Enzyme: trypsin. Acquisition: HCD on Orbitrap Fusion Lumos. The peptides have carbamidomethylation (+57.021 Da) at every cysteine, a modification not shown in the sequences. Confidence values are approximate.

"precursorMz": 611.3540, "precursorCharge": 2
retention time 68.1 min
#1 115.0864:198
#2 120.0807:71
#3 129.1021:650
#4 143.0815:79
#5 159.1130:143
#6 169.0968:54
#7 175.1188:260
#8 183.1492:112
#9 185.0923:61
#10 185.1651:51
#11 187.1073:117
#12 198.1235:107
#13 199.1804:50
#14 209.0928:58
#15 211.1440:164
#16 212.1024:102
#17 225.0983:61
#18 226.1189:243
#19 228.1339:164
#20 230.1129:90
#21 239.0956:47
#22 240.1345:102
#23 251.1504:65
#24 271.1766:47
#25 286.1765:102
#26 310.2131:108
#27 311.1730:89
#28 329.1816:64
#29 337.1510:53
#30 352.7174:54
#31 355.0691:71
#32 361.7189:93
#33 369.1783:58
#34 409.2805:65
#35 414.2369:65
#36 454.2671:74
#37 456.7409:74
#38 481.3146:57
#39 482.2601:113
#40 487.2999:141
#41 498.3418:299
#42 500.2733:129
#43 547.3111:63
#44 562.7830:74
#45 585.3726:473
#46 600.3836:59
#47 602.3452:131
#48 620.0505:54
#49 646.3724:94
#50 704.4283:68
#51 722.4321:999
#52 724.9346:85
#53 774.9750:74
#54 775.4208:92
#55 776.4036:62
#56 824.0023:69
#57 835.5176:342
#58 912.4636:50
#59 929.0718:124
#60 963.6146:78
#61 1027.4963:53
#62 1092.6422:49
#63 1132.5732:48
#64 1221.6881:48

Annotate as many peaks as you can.
175.1188 y(1), 498.3418 y(4), 585.3726 y(5), 722.4321 y(6), 361.7189 y(6) 2+, 835.5176 y(7), 963.6146 y(8), 1092.6422 y(9), 500.2733 b(4), 271.1766 y(2)-NH3, 481.3146 y(4)-NH3, 704.4283 y(6)-H2O, 352.7174 y(6)-H2O 2+, 369.1783 b(3)-H2O, 482.2601 b(4)-H2O, 602.3452 parent-H2O 2+, 183.1492 internal PI-CO, 185.0923 internal SP, 211.1440 internal PI, 225.0983 internal HS, 251.1504 internal IH

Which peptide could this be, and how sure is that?
- EEKIHSPIIR [0.99]

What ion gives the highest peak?
The m/z 722.4321 peak is y(6), meaning the last 6 residues (HSPIIR), charge 1+.

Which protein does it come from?
Bromodomain-containing protein 4 (BRD4, O60885), residues 1112 to 1121.

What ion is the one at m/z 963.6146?
It is y(8) at m/z 963.6146: the last 8 residues (KIHSPIIR), charge 1+.

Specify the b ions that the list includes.
b4.